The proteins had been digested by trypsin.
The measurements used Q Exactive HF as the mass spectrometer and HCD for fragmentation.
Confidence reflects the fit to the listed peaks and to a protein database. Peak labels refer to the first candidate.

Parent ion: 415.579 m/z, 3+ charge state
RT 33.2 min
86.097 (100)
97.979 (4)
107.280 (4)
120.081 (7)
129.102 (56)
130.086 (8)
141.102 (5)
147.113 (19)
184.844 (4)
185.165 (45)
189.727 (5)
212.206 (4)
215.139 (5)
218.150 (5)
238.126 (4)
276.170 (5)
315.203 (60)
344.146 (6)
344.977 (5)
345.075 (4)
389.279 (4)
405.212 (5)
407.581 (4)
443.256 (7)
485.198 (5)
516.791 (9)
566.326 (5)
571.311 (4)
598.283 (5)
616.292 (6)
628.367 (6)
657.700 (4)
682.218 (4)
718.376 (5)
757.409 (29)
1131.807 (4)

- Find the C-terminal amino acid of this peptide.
  Lysine (K).

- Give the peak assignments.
  - 147.113: y1
- 218.150: y2
- 315.203: y3
- 628.367: y6
- 757.409: y7
- 443.256: y8(2+)
- 516.791: y9(2+)
- 566.326: y10(2+)
- 129.102: y1-H2O
- 130.086: y1-NH3
- 185.165: a2
- 276.170: int FK
- 344.146: int EDV
- 405.212: int FKE
- 86.097: imm(L/I)
- 120.081: imm(F)

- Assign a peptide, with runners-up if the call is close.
  LVFKEDVVPAK, very high